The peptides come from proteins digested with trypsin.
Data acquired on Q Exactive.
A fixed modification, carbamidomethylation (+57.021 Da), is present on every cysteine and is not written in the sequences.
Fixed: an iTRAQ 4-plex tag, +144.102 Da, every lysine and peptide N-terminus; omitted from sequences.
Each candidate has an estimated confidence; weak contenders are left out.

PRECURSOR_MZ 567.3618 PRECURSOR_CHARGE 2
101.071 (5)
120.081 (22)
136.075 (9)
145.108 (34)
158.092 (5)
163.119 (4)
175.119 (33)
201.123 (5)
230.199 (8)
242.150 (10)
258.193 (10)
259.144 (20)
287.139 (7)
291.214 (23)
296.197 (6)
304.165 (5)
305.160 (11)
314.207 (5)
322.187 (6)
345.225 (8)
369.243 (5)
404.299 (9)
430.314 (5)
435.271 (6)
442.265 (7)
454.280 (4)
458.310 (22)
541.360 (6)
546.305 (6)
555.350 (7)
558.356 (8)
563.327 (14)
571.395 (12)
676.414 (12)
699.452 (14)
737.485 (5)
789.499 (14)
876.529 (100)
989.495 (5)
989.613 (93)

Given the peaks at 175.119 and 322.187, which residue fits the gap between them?
Observed 147.068, residue mass 147.068, matched to phenylalanine (F).

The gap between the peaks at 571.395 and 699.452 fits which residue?
gap=128.057; residue=glutamine (Q); residue mass=128.059

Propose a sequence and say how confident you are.
ISLIQIFR, firm

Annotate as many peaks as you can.
imm. Q (101.071) | imm. F (120.081) | whole tag (145.108) | y1-NH3 (158.092) | y1 (175.119) | internal-SL (201.123) | a1 (230.199) | internal-IQ (242.150) | b1 (258.193) | internal-SLI-H2O (296.197) | y2-NH3 (305.160) | internal-SLI (314.207) | y2 (322.187) | b2 (345.225) | a3 (430.314) | y3 (435.271) | internal-SLIQ (442.265) | b3 (458.310) | y4-NH3 (546.305) | p-H2O++ (558.356) | y4 (563.327) | b4 (571.395) | y5 (676.414) | b5 (699.452) | y6 (789.499) | y7 (876.529)